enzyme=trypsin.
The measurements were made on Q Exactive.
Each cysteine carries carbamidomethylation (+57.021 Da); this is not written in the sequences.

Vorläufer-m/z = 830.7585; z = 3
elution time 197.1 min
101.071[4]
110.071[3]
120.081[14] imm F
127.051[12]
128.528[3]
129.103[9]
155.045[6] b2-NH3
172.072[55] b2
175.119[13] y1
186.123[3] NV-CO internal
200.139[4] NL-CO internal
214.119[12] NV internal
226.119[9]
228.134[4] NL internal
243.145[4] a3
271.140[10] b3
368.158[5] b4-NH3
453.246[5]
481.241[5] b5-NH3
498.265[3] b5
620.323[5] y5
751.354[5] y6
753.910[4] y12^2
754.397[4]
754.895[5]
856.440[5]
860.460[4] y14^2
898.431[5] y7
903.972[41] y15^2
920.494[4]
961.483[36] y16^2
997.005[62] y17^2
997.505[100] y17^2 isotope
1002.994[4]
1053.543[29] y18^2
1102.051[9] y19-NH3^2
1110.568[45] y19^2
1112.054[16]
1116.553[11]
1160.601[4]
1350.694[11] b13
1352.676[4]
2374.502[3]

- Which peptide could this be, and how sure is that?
  1) GNVNLADSNVRPLEIFMCSVVR [0.99]

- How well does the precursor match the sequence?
  Using the theoretical m/z of 830.7579, one obtains an error of +0.7 ppm.

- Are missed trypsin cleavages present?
  It has none.